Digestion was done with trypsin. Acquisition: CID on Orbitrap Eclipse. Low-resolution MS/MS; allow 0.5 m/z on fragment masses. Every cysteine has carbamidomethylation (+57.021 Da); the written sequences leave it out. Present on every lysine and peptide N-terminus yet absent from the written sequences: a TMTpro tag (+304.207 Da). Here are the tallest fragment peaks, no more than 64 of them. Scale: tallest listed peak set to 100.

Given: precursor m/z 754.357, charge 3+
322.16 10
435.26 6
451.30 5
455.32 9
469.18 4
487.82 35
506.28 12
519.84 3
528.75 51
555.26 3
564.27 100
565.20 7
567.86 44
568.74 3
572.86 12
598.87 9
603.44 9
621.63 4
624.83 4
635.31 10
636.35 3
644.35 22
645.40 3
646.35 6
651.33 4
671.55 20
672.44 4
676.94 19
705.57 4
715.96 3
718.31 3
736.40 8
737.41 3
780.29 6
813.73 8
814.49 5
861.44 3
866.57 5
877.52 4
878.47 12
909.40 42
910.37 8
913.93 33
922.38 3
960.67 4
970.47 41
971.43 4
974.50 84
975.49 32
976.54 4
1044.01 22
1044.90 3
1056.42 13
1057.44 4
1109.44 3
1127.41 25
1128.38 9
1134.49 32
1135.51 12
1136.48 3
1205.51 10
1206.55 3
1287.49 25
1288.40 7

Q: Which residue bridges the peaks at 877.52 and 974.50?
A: Observed 96.98, residue mass 97.05, matched to proline (P).

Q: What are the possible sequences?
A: ACDEEFACPELEALFR
Reliability: firm
Alternative assignments: -

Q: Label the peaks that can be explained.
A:
564.27 → b7++
974.50 → y8
528.75 → b6++
567.86 → y9++
909.40 → b5
970.47 → b14++
487.82 → y8++
913.93 → b13++
1134.49 → y9
975.49 → y8 M+1
1127.41 → b7
1287.49 → b8
644.35 → b8++
1044.01 → b15++
676.94 → y11++
1056.42 → b6
506.28 → y4
1135.51 → y9 M+1
878.47 → b12++
635.31 → y5
1205.51 → y10
322.16 → y2
1128.38 → b7 M+1
603.44 → y10++
455.32 → b5++
813.73 → b11++
910.37 → b5 M+1
1288.40 → b8 M+1
435.26 → y3
780.29 → b4
1057.44 → b6 M+1
877.52 → y7
651.33 → b3
636.35 → y5 M+1
1206.55 → y10 M+1
1109.44 → b7-H2O

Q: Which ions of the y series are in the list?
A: y2, y3, y4, y5, y7, y8, y9, y10 and y11.

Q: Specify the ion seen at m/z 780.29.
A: It is b4 at m/z 780.29: the first 4 residues (ACDE), charge 1+.

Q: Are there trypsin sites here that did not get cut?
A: Missed cleavages: none.

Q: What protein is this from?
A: Adenylate cyclase type 1 (ADCY1, Q08828), residues 35 to 50.